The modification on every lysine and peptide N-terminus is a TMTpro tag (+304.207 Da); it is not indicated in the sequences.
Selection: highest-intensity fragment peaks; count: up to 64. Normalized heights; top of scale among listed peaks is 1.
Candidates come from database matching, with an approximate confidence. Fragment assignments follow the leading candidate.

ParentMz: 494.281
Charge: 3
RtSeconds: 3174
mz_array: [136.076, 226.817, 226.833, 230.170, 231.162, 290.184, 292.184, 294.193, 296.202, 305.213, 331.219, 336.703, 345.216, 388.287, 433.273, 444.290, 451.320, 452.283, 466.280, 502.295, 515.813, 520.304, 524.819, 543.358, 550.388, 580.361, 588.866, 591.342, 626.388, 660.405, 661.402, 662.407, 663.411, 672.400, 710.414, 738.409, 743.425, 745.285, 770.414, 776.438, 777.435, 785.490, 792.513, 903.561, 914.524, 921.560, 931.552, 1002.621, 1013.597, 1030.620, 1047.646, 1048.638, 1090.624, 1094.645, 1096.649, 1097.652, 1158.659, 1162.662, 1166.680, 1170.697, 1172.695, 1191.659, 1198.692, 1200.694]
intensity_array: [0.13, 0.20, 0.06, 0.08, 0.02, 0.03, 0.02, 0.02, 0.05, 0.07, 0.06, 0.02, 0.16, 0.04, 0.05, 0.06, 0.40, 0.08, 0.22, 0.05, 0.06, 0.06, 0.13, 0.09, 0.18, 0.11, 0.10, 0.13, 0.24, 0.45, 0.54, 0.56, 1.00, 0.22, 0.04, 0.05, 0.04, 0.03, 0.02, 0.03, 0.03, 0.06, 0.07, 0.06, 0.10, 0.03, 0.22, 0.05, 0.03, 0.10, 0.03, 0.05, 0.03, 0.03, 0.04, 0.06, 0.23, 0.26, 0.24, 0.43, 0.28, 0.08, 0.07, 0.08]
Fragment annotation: y1 (451.32); imm Y (136.08); b3 (591.34); y2 (580.36); whole tag (305.21); b2 (520.30); b4 (738.41); b1 (433.27); b2-H2O (502.30); y3 (743.43); a4 (710.41)
Top candidate: QSAFYEK, 90%
Modifications: only the fixed ones
Calculated mass: 1479.8219 Da
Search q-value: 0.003

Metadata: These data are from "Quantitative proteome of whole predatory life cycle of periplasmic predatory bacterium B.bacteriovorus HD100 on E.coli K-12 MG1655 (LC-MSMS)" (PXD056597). The sample originates from Bdellovibrio bacteriovorus HD100. Sample details: strain: HD100 and K-12 MG1655; material: cell pellet; genotype: wild type; medium: Ca/HEPES buffer. The proteins were cleaved with trypsin. Mass spectrometer used: Orbitrap Fusion Lumos.